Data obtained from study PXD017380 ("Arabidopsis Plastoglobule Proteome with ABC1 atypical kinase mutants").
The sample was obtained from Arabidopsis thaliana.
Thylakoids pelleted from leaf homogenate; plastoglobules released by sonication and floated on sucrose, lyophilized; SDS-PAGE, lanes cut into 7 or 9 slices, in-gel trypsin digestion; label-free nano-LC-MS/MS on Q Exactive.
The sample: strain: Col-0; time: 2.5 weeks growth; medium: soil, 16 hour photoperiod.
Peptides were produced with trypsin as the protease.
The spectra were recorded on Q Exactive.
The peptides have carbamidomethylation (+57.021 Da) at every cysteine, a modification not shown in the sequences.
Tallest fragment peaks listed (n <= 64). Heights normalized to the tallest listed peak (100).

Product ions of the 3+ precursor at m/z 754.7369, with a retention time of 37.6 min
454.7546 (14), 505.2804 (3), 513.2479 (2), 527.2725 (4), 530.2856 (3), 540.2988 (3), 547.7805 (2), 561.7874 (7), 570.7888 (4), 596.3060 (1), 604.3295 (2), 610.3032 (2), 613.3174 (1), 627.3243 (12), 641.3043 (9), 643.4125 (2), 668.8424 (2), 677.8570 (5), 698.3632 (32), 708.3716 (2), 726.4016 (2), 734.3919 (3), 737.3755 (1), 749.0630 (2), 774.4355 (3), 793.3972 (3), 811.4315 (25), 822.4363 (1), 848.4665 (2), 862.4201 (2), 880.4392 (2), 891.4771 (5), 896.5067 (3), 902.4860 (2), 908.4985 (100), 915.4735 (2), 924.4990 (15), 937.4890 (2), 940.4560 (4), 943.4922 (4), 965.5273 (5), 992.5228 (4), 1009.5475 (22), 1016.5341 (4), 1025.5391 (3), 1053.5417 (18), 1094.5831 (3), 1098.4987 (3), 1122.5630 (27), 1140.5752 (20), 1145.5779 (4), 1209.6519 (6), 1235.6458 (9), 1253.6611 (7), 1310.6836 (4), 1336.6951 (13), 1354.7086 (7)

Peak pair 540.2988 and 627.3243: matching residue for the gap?
Peak-to-peak difference 87.0255; matches serine (S), residue mass 87.0320.

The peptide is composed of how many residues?
It contains 20 residues.

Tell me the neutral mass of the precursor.
By the relation M = (m/z − 1.00728) × 3, M is 2261.189 Da.

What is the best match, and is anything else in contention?
* LFDHQLGLESLTPIASIHDR, probability 99%

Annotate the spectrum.
454.75 [y8++], 505.28 [y9++], 513.25 [b4], 527.27 [b9++], 540.30 [y4], 561.79 [b10-H2O++], 570.79 [b10++], 610.30 [y5-NH3], 627.32 [y5], 641.30 [b5], 677.86 [b12++], 698.36 [y6], 726.40 [y13++], 749.06 [parent-NH3+++], 793.40 [b7-H2O], 891.48 [y8-NH3], 896.51 [a8], 908.50 [y8], 924.50 [b8], 992.52 [y9-NH3], 1009.55 [y9], 1053.54 [b9], 1122.56 [b10-H2O], 1140.58 [b10], 1209.65 [y11], 1235.65 [b11-H2O], 1253.66 [b11], 1336.70 [b12-H2O], 1354.71 [b12]

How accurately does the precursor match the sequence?
Against the calculated m/z of 754.7341, the error is +3.7 ppm.

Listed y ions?
y4, y5, y6, y8, y9, y11 and y13.

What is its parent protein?
UDP-sulfoquinovose synthase, chloroplastic (SQD1, O48917), residues 121 to 140; number of other genes with the same peptide: 1.